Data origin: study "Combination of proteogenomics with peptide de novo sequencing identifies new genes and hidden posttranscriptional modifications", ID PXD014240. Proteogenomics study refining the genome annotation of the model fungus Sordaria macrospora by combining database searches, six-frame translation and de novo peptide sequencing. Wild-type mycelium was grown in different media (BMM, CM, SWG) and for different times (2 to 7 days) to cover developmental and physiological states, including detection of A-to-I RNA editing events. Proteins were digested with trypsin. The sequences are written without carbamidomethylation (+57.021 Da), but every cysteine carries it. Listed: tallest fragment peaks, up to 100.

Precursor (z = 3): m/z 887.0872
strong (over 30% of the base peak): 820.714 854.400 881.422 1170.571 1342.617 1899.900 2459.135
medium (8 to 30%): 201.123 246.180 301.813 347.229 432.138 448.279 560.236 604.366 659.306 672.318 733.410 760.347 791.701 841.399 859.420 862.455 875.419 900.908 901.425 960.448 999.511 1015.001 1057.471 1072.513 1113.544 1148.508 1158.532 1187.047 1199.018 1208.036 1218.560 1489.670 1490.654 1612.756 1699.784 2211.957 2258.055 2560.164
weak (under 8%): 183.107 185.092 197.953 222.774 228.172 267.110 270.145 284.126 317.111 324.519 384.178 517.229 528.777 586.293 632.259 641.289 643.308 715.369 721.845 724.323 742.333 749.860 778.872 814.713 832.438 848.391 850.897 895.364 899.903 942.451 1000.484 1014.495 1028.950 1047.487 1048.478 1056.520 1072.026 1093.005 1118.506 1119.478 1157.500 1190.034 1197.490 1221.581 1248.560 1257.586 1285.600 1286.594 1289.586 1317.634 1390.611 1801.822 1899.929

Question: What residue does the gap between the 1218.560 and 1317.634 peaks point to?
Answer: Difference 99.074, in line with valine (V) (residue mass 99.068).

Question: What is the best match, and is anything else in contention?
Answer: VTSGGDDKVTSGGGVGDGGGHEEGVTTVK
Confidence in the match: almost certain, 99%

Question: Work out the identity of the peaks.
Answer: y2 at 246.180, y3 at 347.229, y4 at 448.279, y6 at 604.366, y7 at 733.410, y8 at 862.455, y9 at 999.511, y10 at 1056.520, y10++ at 528.777, y11 at 1113.544, y12 at 1170.571, y13 at 1285.600, y13++ at 643.308, y14 at 1342.617, y16++ at 749.860, y18 at 1612.756, y19 at 1699.784, y20++ at 900.908, y21 at 1899.900, y22++ at 1014.495, y23++ at 1072.026, y24 at 2258.055, y27 at 2459.135, y28 at 2560.164, b2 at 201.123, b6 at 517.229, b7 at 632.259, b8 at 760.347, b9 at 859.420, b10 at 960.448, b11 at 1047.487, b14 at 1218.560, b15 at 1317.634, b15++ at 659.306, b17 at 1489.670, b25 at 2211.957, y2-H2O at 228.172, b3-H2O at 270.145, b8-H2O at 742.333, b9-H2O at 841.399, b10-H2O at 942.451, b26-NH3++ at 1148.508, b27-NH3++ at 1199.018, b28-NH3++ at 1248.560, precursor-NH3+++ at 881.422, internal HE at 267.110, internal SGGD at 317.111, y13 13C at 1286.594